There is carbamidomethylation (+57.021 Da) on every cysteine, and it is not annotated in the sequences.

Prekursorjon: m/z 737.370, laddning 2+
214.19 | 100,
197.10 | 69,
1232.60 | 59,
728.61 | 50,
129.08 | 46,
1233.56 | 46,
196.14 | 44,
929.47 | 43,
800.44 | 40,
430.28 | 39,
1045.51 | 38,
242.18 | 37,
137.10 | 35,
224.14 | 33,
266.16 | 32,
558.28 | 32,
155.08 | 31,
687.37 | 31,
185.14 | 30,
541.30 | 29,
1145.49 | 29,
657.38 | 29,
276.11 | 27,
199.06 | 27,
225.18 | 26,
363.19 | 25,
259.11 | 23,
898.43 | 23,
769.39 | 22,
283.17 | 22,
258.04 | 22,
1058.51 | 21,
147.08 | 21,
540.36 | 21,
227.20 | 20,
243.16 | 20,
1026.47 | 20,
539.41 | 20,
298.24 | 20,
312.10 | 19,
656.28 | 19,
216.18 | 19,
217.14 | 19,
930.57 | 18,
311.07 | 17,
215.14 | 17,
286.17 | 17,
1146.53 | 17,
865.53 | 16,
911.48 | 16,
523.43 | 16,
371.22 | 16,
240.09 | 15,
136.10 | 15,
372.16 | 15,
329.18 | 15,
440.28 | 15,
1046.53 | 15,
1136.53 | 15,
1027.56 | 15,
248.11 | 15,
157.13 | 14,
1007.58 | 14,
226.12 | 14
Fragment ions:
155.08	y1 +K[Label:13C(6)15N(2)]
283.17	y2 +Q
430.28	y3 +F
558.28	y4 +Q
687.37	y5 +E
800.44	y6 +L
929.47	y7 +E
1058.51	y8 +E
1145.49	y9 +S
1232.60	y10 +S
242.18	b2 +QL
329.18	b3 +S
137.10	y1-H2O
266.16	y2-NH3
540.36	y4-H2O
541.30	y4-NH3
911.48	y7-H2O
224.14	b2-H2O
312.10	b3-NH3
656.28	b6-H2O
769.39	b7-H2O
898.43	b8-H2O
1026.47	b9-H2O
214.19	a2
728.61	prec-H2O^2+
930.57	y7 M+1
1027.56	b9-H2O M+1
1146.53	y9 M+1
1233.56	y10 M+1
Potential peptides:
1) QLSSEELEQFQK[Label:13C(6)15N(2)]	99%
Elemental formula: C57[13C]6H100N14[15N]2O24
Bonds covered: 10 of 11
Protein: Isoleucine--tRNA ligase, cytoplasmic (IARS1, P41252)
Order not shown by the fragments: Q1-L2

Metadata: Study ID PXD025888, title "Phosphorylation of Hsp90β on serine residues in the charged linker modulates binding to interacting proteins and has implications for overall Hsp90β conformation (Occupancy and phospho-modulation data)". The sample derives from Homo sapiens. The measurements were made on Orbitrap Fusion. Fragment tolerance: 0.5 m/z.